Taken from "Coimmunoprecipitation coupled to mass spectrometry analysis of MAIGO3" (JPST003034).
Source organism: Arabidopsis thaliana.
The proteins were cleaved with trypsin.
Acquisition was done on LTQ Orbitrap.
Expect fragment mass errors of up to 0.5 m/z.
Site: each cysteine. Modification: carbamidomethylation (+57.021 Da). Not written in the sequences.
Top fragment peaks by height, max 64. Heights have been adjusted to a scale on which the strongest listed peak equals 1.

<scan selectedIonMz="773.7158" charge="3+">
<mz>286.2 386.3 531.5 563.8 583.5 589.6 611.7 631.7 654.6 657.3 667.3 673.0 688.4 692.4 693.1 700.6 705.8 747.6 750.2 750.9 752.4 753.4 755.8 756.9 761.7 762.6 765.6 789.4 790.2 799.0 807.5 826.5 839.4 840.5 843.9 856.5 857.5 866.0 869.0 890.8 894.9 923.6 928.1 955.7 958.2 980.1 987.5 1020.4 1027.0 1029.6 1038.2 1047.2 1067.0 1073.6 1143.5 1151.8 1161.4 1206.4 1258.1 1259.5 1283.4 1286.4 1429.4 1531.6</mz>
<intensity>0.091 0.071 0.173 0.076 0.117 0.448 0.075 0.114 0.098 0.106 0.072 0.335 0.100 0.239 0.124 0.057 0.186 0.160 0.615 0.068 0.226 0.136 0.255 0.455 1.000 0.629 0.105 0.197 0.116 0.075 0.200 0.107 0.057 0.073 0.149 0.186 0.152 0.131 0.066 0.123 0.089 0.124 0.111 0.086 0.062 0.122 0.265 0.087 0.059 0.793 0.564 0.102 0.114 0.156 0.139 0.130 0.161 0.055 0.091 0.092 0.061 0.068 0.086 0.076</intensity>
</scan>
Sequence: LLTGENDLTGEDGNTTVDIVSR (confidence 90%)
Mods: none | Chemical formula: C95H159N27O40 | Monoisotopic mass: 2318.1238 Da | Mass error: +0.8 ppm | Bonds covered: 10 of 21 | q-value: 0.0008 | Neutral mass: 2318.126 Da | Residues the ladder does not order: T3-L8, T9-E11, G13-T15, S21-R22
Peak annotations: {"1029.6": "b20(2+)", "1038.2": "y20-H2O(2+)", "756.9": "b15-H2O(2+)", "673.0": "y13-H2O(2+)", "987.5": "y9-NH3 or y19-H2O(2+)", "807.5": "b16-H2O(2+)", "789.4": "y7", "856.5": "b8", "531.5": "y10(2+)", "1143.5": "b11", "866.0": "b17(2+)", "923.6": "b18(2+)", "980.1": "b19(2+)", "790.2": "y7 iso1", "1047.2": "y20(2+)", "688.4": "y6", "1020.4": "b20-H2O(2+)", "839.4": "b8-NH3"}